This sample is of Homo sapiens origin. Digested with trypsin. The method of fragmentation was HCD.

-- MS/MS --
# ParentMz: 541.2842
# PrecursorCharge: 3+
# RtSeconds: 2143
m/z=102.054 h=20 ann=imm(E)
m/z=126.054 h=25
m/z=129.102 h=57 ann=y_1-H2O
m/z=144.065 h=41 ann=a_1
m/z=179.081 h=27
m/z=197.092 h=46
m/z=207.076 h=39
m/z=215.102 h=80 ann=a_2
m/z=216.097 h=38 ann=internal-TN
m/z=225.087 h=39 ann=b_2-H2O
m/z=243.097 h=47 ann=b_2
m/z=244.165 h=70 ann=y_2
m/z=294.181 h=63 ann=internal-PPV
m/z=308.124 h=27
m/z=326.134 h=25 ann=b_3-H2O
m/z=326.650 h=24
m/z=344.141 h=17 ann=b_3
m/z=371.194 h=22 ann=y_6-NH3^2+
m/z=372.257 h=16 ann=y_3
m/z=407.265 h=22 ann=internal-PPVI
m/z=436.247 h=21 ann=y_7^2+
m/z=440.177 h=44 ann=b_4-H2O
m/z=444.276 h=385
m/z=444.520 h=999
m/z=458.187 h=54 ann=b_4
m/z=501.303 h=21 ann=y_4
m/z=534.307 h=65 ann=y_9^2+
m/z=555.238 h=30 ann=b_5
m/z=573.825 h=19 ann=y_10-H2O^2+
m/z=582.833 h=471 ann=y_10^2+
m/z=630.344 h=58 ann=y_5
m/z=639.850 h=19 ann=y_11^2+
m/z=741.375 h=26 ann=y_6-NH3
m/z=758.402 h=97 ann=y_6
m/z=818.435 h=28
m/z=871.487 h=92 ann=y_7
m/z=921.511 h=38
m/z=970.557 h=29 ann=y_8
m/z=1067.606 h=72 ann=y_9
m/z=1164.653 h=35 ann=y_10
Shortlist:
- [Acetyl]-EATNPPVIQEEKPK: 0.99
Mods: acetylation on the N-terminus; Mass error: -3.2 ppm; Cleavages seen: 11 of 13; Neutral mass: 1620.831 Da